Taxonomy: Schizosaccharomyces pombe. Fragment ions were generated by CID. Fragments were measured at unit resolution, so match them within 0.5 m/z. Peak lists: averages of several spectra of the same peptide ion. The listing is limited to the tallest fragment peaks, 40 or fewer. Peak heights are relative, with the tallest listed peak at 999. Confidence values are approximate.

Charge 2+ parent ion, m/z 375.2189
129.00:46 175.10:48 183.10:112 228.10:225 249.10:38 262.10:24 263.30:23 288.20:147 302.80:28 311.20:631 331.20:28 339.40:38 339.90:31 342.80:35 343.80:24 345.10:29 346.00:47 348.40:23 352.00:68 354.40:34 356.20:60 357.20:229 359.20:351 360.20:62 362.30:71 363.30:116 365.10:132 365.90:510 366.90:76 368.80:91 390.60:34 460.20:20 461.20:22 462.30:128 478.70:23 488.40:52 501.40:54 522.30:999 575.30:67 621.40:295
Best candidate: GAVYAIR [confident, 99%]
Modifications: none
Chemical formula: C34H56N10O9
Backbone bonds with an ion: 5 of 6
Species: Schizosaccharomyces pombe
Order taken from the database: G1-A2
Peak identities: y1 +R at 175.10, y2 +I at 288.20, y3 +A at 359.20, y4 +Y at 522.30, y5 +V at 621.40, y5++ at 311.20, b2 +GA at 129.00, b3 +V at 228.10, b5 +YA at 462.30, b6 +I at 575.30, p-H2O++ at 365.90, y3 13C at 360.20